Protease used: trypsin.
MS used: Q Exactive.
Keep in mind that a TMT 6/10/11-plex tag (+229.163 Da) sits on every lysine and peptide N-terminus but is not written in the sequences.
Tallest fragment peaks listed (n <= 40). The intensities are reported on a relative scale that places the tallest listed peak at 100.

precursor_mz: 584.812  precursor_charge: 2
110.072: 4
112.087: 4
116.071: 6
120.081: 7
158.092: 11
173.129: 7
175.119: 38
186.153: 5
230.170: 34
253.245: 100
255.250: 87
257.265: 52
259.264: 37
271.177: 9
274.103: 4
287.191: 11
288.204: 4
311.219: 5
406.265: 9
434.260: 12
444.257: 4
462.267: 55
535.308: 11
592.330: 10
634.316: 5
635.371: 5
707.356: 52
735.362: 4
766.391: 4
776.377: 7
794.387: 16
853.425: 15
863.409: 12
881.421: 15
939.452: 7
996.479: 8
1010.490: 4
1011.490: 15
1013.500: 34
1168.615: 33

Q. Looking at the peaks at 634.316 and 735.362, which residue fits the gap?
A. Peak-to-peak difference 101.046; matches threonine (T), residue mass 101.048.

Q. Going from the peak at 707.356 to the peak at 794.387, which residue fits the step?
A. The gap is 87.031, which matches serine (S), residue mass 87.032.

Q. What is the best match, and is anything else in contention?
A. GFTGDSSIR, probability 0.99

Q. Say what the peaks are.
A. 462.27 -> y4, 707.36 -> b5, 175.12 -> y1, 230.17 -> cleaved tag, 1168.62 -> precursor, 794.39 -> b6, 881.42 -> b7, 853.43 -> a7, 863.41 -> b7-H2O, 434.26 -> b2, 158.09 -> y1-NH3, 287.19 -> b1, 535.31 -> b3, 592.33 -> b4, 406.27 -> a2, 271.18 -> y2-NH3, 120.08 -> immonium F, 776.38 -> b6-H2O, 634.32 -> y6, 766.39 -> a6, 112.09 -> immonium R-NH3, 288.20 -> y2, 444.26 -> y4-H2O, 735.36 -> y7, 274.10 -> int(TGD)

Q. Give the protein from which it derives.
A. Aldehyde dehydrogenase (KIW84_052623, A0A9D5AFH7, Pisum sativum), residues 441 to 449.

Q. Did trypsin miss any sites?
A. None.

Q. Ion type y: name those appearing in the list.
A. y1, y2, y4, y6 and y7.